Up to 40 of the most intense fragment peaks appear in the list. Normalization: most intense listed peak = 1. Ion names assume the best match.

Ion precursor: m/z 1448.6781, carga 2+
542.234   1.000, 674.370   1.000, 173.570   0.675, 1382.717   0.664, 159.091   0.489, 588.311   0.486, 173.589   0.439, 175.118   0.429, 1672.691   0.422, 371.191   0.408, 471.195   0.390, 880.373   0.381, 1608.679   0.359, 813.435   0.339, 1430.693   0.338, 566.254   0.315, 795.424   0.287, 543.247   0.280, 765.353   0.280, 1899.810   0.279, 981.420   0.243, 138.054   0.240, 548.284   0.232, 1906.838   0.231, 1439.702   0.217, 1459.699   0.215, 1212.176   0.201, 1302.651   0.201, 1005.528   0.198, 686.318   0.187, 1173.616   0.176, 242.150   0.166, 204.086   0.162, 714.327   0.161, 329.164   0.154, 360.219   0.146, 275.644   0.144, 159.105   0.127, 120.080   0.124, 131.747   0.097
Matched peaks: 175.118 is y1 +R, 566.254 is y4 +FED, 765.353 is y6 +QA, 880.373 is y7 +D, 981.420 is y8 +T, 1672.691 is y15, 1899.810 is y17 +NL, 242.150 is b2 +LQ, 371.191 is b3 +E, 813.435 is b7, 1608.679 is y15-CH4SO, 1906.838 is y18-CH4SO, 795.424 is b7-H2O, 1439.702 is p-H2O^2, 120.080 is imm. F
Proposed sequence: LQELESLIANLGTGDDM(+15.99)VTDQAFEDR [90%]
Monoisotopic mass: 2895.3444 Da | Mass error: -0.9 ppm | Bond coverage: 10 of 25 | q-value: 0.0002 | Precursor neutral mass: 2895.342 Da

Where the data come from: Taxon: Mus musculus. Lacrimal glands lysed in 8 M urea buffer, sonicated; 200 µg protein digested with trypsin/Lys-C on S-Trap; nanoLC (C18, 120 min gradient) on Orbitrap Fusion, DDA top-20 HCD, label-free quantitation. Experimental condition: material: lacrimal gland; strain: NOR/LtJ (NOD-derived); health: Sjögren's disease model (dry eye); time: 38 weeks of age; extract: urea lysate, S-Trap tryptic digest. Cleaved with trypsin. Measured on Orbitrap Fusion ETD (HCD).